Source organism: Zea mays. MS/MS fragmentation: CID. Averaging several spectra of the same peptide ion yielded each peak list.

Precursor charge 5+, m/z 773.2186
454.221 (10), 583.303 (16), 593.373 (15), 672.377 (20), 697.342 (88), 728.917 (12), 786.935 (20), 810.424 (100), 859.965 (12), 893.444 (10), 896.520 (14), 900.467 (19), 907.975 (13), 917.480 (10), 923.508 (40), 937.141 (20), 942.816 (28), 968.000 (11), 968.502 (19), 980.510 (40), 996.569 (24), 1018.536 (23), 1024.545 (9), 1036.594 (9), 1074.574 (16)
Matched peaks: 593.373 y5+; 996.569 y9+; 672.377 y12++; 728.917 y13++; 859.965 y15++; 917.480 y16++; 968.000 y17++; 1024.545 y18++; 942.816 y25+++; 980.510 y26+++; 583.303 b5+; 697.342 b6+; 810.424 b7+; 923.508 b8+; 1036.594 b9+; 907.975 b16++; 454.221 int. PENI; 968.502 y17++ 13C
Possible sequences:
* DLKPENILLQEDGHIVLTDFDLSFLTSSKPHVIK	very likely, 90%
PTMs: none
Intensity explained: 79%
Order not shown by the fragments: D1-E5, Q10-V16, F20-D21, S23-L25, T26-K29, P30-K34